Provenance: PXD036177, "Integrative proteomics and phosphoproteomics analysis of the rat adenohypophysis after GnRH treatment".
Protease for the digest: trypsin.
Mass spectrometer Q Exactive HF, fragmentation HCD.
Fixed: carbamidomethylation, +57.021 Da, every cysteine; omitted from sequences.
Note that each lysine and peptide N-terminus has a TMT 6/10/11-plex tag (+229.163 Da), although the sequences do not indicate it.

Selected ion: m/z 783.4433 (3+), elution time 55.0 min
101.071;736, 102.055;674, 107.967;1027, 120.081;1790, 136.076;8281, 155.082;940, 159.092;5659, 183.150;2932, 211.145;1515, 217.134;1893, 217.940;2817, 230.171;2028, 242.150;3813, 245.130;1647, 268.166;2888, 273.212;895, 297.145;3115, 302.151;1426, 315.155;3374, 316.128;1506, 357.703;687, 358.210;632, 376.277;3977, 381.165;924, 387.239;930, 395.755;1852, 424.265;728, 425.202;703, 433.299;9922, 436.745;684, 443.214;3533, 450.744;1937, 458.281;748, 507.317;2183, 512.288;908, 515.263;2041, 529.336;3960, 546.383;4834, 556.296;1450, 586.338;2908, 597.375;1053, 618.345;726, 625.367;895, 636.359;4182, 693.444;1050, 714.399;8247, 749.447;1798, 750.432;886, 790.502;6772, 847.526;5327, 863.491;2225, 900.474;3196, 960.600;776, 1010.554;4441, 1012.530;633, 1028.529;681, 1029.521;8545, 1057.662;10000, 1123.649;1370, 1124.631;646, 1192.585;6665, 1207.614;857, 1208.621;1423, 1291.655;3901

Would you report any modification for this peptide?
No, there is none to report.

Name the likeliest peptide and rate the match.
DIQQWEYVPLGPFLGK (confidence 99%)

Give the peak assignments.
m/z 101.071: Q immonium
m/z 102.055: E immonium
m/z 120.081: F immonium
m/z 136.076: Y immonium
m/z 155.082: int GP
m/z 159.092: W immonium
m/z 183.150: int PL-CO
m/z 211.145: int PL
m/z 217.134: int PF-CO
m/z 230.171: tag ion
m/z 242.150: int IQ
m/z 245.130: int PF
m/z 268.166: int PLG
m/z 302.151: int GPF
m/z 316.128: int WE
m/z 358.210: int PFL
m/z 376.277: y1
m/z 387.239: y5-NH3^2
m/z 395.755: y5^2
m/z 424.265: y6^2
m/z 433.299: y2
m/z 458.281: b2
m/z 512.288: int PLGPF
m/z 529.336: y8^2
m/z 546.383: y3
m/z 586.338: b3
m/z 625.367: int PLGPFL
m/z 693.444: y4
m/z 714.399: b4
m/z 790.502: y5
m/z 847.526: y6
m/z 900.474: b5
m/z 960.600: y7
m/z 1029.521: b6
m/z 1057.662: y8
m/z 1192.585: b7
m/z 1291.655: b8

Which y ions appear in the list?
y1, y2, y3, y4, y5, y6, y7 and y8.

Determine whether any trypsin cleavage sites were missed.
None were missed.